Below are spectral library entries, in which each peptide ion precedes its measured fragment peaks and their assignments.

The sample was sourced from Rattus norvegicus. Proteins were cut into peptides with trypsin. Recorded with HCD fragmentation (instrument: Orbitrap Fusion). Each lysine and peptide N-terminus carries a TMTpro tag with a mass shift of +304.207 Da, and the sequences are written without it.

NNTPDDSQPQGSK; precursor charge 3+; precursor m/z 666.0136
595.375 = 1000 y3
634.349 = 862 b3
451.321 = 691 y1
533.301 = 503 b2
328.114 = 443 int PDD
419.258 = 426 b1
606.354 = 424 a3
820.487 = 412 y5
230.171 = 389
226.119 = 384 int QP
305.215 = 294 tag ion
538.353 = 278 y2
633.890 = 256
213.087 = 249 int PD
410.747 = 241 y5++
233.181 = 228
226.302 = 219
723.433 = 179 y4
706.406 = 177 y4-NH3
1112.656 = 173
1111.655 = 172
618.307 = 166
198.124 = 164 int QP-CO
961.457 = 156 b6
616.339 = 153 b3-H2O
649.422 = 145
590.324 = 144
402.233 = 139 y5-NH3++
846.428 = 137 b5
175.119 = 135
353.215 = 132 y4-H2O++
420.242 = 129
388.288 = 126
397.136 = 124
348.257 = 117
276.216 = 114
764.447 = 112
633.864 = 108
294.675 = 108
185.092 = 107 int PD-CO
Assignment confidence: 99%

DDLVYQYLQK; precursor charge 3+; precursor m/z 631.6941
136.076 = 1000 imm Y
747.422 = 459 b4
648.354 = 437 b3
535.269 = 292 b2
451.321 = 245 y1
579.379 = 143 y2
292.129 = 130 int YQ
562.353 = 100 y2-NH3
181.097 = 99
305.215 = 80 tag ion
692.463 = 68 y3
719.427 = 68 a4
230.171 = 67
911.489 = 66 b5 isotope
910.485 = 64 b5
420.242 = 47 b1
620.358 = 44 a3
249.160 = 44
1039.547 = 40 b6 isotope
225.453 = 36
1038.542 = 36 b6
264.135 = 35 int YQ-CO
120.081 = 29
225.476 = 28
418.299 = 27
281.188 = 27
225.482 = 27
225.463 = 26
275.103 = 26
855.525 = 25 y4
281.680 = 24 y2-NH3++
561.369 = 23 y2-H2O
388.288 = 15
247.108 = 14
882.491 = 14 a5
552.369 = 13
147.044 = 13
233.180 = 11
Assignment confidence: 99%